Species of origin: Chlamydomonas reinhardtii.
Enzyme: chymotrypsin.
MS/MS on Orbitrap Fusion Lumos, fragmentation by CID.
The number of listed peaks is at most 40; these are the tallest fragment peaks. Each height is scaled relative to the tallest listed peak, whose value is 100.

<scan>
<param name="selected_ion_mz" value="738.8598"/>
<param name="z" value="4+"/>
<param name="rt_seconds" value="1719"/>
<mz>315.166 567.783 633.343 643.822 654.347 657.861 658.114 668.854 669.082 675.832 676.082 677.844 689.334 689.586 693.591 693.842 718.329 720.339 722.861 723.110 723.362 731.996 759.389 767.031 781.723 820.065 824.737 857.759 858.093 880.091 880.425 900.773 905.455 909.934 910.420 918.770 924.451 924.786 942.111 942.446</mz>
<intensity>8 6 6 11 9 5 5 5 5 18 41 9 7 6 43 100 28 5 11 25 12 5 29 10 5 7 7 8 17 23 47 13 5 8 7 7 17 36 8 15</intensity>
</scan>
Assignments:
y14^2+	759.389
y17^2+ +EGD	909.934
y21^3+	767.031
y24^3+ +PIE	880.091
y26^3+ +AD	942.111
b3 +KAD	315.166
b6 +PIE	654.347
b10^2+	567.783
b13^2+ +EGD	718.329
b22^3+	781.723
b23^3+ +E	824.737
b24^3+ +V	857.759
b25^3+ +E	900.773
b26^3+ +A	924.451
b8-H2O	880.425
parent-CH4SO^4+	722.861
parent-CH4SO^4+ 13C	723.110
parent-CH4SO^4+ 13C2	723.362
b24^3+ 13C	858.093
b26^3+ 13C	924.786
y26^3+ 13C	942.446
ID: KADPIEPM[Oxidation]HVEGDARKSTAGHVEVEAY (strong, 90%)
Molecular formula: C126H198N36O44S | Precursor error: +0.6 ppm | Intensity explained: 53% | Protein match: NAD-dependent epimerase/dehydratase domain-containing protein (CHLRE_10g440050v5, A8IIK4)